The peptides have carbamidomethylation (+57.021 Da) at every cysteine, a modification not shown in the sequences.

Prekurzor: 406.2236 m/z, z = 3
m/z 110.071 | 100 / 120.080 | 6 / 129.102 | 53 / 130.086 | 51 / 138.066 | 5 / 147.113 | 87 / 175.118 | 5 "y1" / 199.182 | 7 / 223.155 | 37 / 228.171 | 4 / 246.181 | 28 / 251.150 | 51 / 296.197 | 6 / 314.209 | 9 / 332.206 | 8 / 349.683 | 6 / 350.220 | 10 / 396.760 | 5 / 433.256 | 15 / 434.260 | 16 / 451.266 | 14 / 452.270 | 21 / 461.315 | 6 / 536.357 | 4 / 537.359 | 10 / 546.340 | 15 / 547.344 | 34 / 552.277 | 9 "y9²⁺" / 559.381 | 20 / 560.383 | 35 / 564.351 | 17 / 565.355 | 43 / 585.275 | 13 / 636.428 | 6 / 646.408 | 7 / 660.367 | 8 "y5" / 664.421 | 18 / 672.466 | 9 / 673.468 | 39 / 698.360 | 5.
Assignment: ITNDIELKDR
ID confidence: good, 90%
Modified residues: none
Chemical formula: C51H89N15O19
Bond coverage: 3 of 9
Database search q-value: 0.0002
Precursor neutral mass: 1215.649 Da
Order taken from the database: T2-I5, E6-D9
Another precursor seems to contribute: HLVTIVK/2 at m/z 405.27, with y1 147.11, y2 246.18, b2 251.15, b3 350.22, b4 451.27, y5 559.38, b5 564.35, y6 672.47

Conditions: Protease: trypsin. Acquisition: HCD on Orbitrap Exploris 480.